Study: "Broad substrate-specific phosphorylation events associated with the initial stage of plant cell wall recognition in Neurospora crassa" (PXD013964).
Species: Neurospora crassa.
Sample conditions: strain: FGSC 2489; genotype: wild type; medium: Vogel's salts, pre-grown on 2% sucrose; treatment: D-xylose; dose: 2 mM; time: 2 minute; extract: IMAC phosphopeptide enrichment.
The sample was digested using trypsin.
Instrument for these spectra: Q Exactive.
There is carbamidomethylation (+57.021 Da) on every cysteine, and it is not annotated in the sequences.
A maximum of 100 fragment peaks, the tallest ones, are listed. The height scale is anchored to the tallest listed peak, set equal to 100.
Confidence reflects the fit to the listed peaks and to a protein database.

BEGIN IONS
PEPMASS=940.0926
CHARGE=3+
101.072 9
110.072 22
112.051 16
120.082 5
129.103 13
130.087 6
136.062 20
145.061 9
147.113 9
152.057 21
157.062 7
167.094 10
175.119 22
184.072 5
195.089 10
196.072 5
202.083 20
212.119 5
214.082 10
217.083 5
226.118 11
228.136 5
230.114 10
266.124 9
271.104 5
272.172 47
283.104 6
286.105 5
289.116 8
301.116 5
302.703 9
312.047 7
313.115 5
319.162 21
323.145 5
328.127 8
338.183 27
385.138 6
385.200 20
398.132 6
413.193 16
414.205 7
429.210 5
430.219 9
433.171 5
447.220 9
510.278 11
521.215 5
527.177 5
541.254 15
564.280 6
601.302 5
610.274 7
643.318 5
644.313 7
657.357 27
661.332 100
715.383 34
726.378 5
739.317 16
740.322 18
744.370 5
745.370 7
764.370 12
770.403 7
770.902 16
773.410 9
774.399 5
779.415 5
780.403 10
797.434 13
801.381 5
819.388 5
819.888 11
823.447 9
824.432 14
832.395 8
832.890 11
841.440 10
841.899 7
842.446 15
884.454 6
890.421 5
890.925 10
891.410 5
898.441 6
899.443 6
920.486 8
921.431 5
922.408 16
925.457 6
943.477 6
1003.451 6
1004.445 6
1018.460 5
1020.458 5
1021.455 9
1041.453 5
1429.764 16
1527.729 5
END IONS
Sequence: GSSNSEADSTQVQPQQRPPS(ph)PLQGDK
Estimated confidence: 0.90
Also possible: none
PTMs: phosphorylation on S20
Chemical formula: C111H181N36O48P
Monoisotopic mass: 2817.2567 Da
Intensity explained: 24%
Bond coverage: 8 of 25
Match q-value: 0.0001
Protein match: Uncharacterized protein (NCU04102, Q1K6V4)
Protein positions: 601-626
Order not fixed by the main ion series: G1-S2, S3-S5, E6-Q13, P14-R17, P18-S20, P21-L22, G24-D25
Fragment ions: 101.072 is immonium Q | 129.103 is y1-H2O | 130.087 is y1-NH3 | 145.061 is b2 | 147.113 is y1 | 214.082 is b3-H2O | 271.104 is internal SSN-H2O | 289.116 is internal SSN | 301.116 is internal QGD | 319.162 is y3 | 328.127 is b4-H2O | 429.210 is y4-H2O | 433.171 is b5 | 447.220 is y4 | 510.278 is internal PQQR | 657.357 is y6 | 715.383 is y13-H3PO4++ | 726.378 is y7-H3PO4 | 764.370 is y13++ | 779.415 is y14-H3PO4++ | 819.388 is y14-H2O++ | 819.888 is y14-NH3++ | 920.486 is y9-H3PO4 | 1018.460 is y9 | 1429.764 is y13-H3PO4 | 1527.729 is y13